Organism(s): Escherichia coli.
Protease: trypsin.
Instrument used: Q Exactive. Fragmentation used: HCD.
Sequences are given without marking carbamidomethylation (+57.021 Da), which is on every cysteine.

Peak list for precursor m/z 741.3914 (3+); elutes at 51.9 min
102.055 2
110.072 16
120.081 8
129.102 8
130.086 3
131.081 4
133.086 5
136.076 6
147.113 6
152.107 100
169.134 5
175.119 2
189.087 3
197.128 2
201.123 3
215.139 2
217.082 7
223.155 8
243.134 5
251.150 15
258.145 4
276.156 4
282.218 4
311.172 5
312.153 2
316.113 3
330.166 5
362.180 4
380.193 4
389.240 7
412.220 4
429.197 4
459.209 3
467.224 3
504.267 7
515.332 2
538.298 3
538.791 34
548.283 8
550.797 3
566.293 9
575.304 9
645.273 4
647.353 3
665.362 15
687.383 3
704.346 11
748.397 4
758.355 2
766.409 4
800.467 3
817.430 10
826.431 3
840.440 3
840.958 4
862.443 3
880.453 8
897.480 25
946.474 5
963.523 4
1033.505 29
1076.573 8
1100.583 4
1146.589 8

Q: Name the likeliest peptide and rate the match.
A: HLESVVTNK[Crotonyl]ISEIEADLEK
Est. probability: 0.99
Lower-ranked matches: none close

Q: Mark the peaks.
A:
147.113  y1
276.156  y2
389.240  y3
504.267  y4
575.304  y5
704.346  y6
817.430  y7
946.474  y8
1033.505  y9
1146.589  y10
251.150  b2
380.193  b3
467.224  b4
566.293  b5
665.362  b6
766.409  b7
880.453  b8
1076.573  b9
538.791  b9++
129.102  y1-H2O
130.086  y1-NH3
258.145  y2-H2O
362.180  b3-H2O
548.283  b5-H2O
647.353  b6-H2O
748.397  b7-H2O
862.443  b8-H2O
223.155  a2
538.298  a5
189.087  int(ES-CO)
201.123  int(VT)
215.139  int(LE-CO)
217.082  int(ES)
243.134  int(LE)
311.172  int(NK[Crotonyl])
312.153  int(LES-H2O)
316.113  int(EAD)
330.166  int(LES)
412.220  int(TNK[Crotonyl])
429.197  int(IEAD)
459.209  int(SEIE)
102.055  imm. E
110.072  imm. H

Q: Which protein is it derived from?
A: UPF0325 protein YaeH (yaeH, P62769), residues 106 to 124.

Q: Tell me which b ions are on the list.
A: b2, b3, b4, b5, b6, b7, b8 and b9.

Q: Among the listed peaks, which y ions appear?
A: y1, y2, y3, y4, y5, y6, y7, y8, y9 and y10.